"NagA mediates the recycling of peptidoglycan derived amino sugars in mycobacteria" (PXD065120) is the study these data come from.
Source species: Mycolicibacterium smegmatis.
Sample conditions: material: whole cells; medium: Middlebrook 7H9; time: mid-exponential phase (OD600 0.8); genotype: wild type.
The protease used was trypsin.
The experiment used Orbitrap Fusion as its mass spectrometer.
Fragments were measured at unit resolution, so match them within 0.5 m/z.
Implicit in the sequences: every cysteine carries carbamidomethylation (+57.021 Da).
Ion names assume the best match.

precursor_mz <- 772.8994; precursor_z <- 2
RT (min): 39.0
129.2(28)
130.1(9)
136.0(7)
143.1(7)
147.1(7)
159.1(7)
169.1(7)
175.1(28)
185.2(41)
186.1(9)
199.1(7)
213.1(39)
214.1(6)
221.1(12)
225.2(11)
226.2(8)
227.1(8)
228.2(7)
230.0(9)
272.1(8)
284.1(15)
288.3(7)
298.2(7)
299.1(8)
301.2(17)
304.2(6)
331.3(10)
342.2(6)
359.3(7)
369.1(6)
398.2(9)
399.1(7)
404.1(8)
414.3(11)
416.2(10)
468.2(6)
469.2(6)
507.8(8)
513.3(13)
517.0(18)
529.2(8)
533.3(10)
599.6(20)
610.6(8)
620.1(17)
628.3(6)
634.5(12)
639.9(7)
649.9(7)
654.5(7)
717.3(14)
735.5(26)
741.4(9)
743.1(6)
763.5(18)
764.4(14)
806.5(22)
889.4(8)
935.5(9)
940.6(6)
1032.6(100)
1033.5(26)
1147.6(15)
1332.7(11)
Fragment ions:
ion	m/z
y1	175.1
a2	185.2
b2	213.1
b3	284.1
y2	288.3
y3-NH3	342.2
y3	359.3
b4	398.2
y9++	468.2
y10-H2O++	507.8
b5	513.3
y10++	517.0
y5	533.3
y6	634.5
y7-H2O	717.3
y7	735.5
y8	806.5
y9	935.5
y10	1032.6
y10 13C	1033.5
y11	1147.6
y13	1332.7
Candidate: VLANDPEATTSSALR [0.99]
Modified residues: none
Mass error: +0.0 ppm
Matched intensity: 53%
From protein: Holliday junction branch migration complex subunit RuvA (ruvA, A0QWH5)
Location: 172-186
Precursor neutral mass: 1543.784 Da